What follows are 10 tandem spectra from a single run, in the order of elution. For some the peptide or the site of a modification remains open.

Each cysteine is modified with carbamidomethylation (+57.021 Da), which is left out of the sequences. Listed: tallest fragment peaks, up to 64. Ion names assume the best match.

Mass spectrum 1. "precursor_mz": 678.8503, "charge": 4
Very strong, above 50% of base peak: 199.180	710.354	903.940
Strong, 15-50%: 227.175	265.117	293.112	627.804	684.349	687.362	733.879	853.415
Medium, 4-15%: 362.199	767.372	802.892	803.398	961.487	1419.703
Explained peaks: 362.199 [y3 +SQK], 687.362 [y6 +PEV], 627.804 [y11(2+)], 684.349 [y12(2+) +L], 733.879 [y13(2+) +V], 293.112 [b2 +YE], 961.487 [b9], 265.117 [a2]
Likeliest peptide: YEN[+0.9840]GKVVGIDAVVLSTQHNPEVSQK
Confidence: very likely, 90%

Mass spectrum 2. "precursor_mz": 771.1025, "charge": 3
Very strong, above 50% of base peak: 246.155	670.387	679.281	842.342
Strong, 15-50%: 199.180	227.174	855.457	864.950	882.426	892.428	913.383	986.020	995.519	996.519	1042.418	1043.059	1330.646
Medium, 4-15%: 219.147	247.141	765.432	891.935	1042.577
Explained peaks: 246.155 [y2 +AR], 670.387 [y6], 855.457 [y8 +GQ], 864.950 [y16(2+)], 986.020 [y18(2+) +NK], 227.174 [b2 +IL], 199.180 [a2], 219.147 [VF-CO internal], 247.141 [VF internal]
Likeliest peptide: ILINKGERDGVFLGQPVLDAR at M+1
Confidence: very likely, 90%

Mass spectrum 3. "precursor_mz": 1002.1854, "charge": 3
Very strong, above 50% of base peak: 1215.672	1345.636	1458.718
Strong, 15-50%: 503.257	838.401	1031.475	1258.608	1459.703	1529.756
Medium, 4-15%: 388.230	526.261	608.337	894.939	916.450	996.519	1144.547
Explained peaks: 1215.672 [y10], 608.337 [y10(2+)], 503.257 [b10(2+)], 838.401 [b17(2+)], 894.939 [b18(2+) +I], 916.450 [b9-H2O]
Likeliest peptide: AAGLLNEQHAGHSFGANIPKEITPEFVR at M+1
Confidence: toss-up, 60%

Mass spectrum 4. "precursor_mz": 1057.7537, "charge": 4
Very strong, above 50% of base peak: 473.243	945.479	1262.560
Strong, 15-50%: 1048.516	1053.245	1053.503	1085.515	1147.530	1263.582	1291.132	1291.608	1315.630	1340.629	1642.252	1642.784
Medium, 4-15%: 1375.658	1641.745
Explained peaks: 945.479 [y8], 473.243 [y8(2+)], 1147.530 [y10 +SD], 1262.560 [y11 +D], 1375.658 [y12 +L], 1085.515 [b20(2+)], 1291.132 [b24(2+)], 1340.629 [b25(2+) +V], 1641.745 [b31(2+)], 1053.245 [precursor-NH3(4+)], 1053.503 [precursor-NH3(4+) isotope], 1642.252 [b31(2+) isotope]
Likeliest peptide: HATDLGCGPGNSTEVLLQRYPDAQVTALDSDPDMIDKAR at M+1
Confidence: long shot, 25%
Also possible: HATDLGCGPGN[+0.9840]STEVLLQRYPDAQVTALDSDPDMIDKAR, long shot, 15%; HATDLGCGPGNSTEVLLQRYPDAQ[+0.9840]VTALDSDPDMIDKAR, long shot, 15%

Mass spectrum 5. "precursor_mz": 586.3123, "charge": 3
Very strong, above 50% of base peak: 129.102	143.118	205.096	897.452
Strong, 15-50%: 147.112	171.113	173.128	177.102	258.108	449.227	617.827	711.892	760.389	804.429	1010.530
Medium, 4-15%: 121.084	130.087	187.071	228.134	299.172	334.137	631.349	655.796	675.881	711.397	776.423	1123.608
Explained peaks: 631.349 [y5], 760.389 [y6 +E], 897.452 [y7 +H], 449.227 [y7(2+)], 1010.530 [y8 +I], 1123.608 [y9 +L], 675.881 [y11(2+) +VQ], 711.397 [y12(2+) +A], 804.429 [y14(2+) +GE], 205.096 [b2 +FG], 334.137 [b3 +E], 617.827 [y10-NH3(2+)], 177.102 [a2], 143.118 [AV-CO internal], 171.113 [AV internal], 187.071 [GE internal], 228.134 [VQ internal], 258.108 [GEA internal], 299.172 [AVQ internal]
Likeliest peptide: FGEAVQLIHELNQTR at M+2
Confidence: near certain, 99%

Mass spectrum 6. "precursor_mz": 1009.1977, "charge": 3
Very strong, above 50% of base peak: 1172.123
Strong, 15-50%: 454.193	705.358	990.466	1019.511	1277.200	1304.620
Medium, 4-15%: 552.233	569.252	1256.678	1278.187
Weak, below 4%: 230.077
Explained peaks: 705.358 [y7], 1304.620 [y13], 1172.123 [y22(2+)], 1277.200 [y24(2+) +PI], 569.252 [b5], 454.193 [b4-H2O], 552.233 [b5-NH3], 230.077 [DN internal]
Likeliest peptide: ELDNPIPTEPLLFIKPGSCVVPAEGGFK at M+1
Confidence: toss-up, 60%

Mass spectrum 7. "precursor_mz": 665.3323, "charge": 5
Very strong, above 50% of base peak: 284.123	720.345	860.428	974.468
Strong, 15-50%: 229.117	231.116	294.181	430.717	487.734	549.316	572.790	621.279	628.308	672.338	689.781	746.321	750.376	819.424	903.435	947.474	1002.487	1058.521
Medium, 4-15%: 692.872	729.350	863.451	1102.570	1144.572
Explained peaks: 860.428 [y8], 430.717 [y8(2+)], 974.468 [y9 +N], 487.734 [y9(2+)], 1144.572 [y11 +GI], 572.790 [y11(2+)], 672.338 [y13(2+) +AQ], 750.376 [y15(2+) +GV], 231.116 [b2 +MV], 628.308 [y12-NH3(2+)], 229.117 [VE internal], 284.123 [PEG internal]
Likeliest peptide: MVEEMGLELITHVNPEGVAQGINPFTHGSSK at M+1
Confidence: toss-up, 60%

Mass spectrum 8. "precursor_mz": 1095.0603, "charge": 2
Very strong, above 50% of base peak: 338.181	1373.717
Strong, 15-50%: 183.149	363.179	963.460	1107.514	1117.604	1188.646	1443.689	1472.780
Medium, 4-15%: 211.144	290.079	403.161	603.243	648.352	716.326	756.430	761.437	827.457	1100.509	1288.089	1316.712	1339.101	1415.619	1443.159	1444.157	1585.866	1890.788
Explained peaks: 363.179 [y3 +GMR], 648.352 [y6 +TAI], 761.437 [y7 +I], 1117.604 [y11], 1188.646 [y12 +A], 1316.712 [y13 +Q], 1373.717 [y14 +G], 1472.780 [y15 +V], 1585.866 [y16 +L], 290.079 [b2 +EC], 403.161 [b3 +I], 603.243 [b5 +EA], 716.326 [b6 +L]
Likeliest peptide: ECIEALVGQAGALDITAIGMR at M+1
Confidence: near certain, 99%

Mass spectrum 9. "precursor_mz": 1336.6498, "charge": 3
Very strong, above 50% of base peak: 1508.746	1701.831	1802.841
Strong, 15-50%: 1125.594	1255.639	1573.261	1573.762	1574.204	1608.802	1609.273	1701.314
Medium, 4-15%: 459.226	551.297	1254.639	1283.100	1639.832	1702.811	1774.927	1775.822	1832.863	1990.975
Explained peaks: 551.297 [y4], 1283.100 [y24(2+)], 1508.746 [y28(2+)], 1573.261 [y29(2+) +E], 1608.802 [y30(2+) +A], 1701.314 [y32(2+) +GQ], 459.226 [b4], 1639.832 [b15-NH3], 1573.762 [y29(2+) isotope]
Likeliest peptide: MIVDFGQAEPLQILTSSGQSGNPASAHYRDGLDAWFK at M+1
Confidence: toss-up, 50%
Also possible: MIVDFGQ[+0.9840]AEPLQILTSSGQSGNPASAHYRDGLDAWFK, long shot, 10%

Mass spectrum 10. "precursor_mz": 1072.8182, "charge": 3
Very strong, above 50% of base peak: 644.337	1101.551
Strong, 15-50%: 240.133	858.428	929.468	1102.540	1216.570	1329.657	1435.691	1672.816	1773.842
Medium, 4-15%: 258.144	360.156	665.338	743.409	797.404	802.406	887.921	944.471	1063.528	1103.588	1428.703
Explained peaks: 644.337 [y6], 743.409 [y7 +V], 858.428 [y8 +D], 929.468 [y9 +A], 1435.691 [y13], 360.156 [PFD internal]
Likeliest peptide: SAPDQYGVNVACIEGMSPFDFADVPVSEGR at M+2
Confidence: toss-up, 45%
Also possible: SAPDQYGVN[+0.9840]VACIEGMSPFDFADVPVSEGR at M+1, long shot, 10%

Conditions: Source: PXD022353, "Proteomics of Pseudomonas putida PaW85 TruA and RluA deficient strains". The origin of the sample is Pseudomonas putida KT2440. Cleaved with trypsin. The experiment used LTQ Orbitrap XL as its mass spectrometer.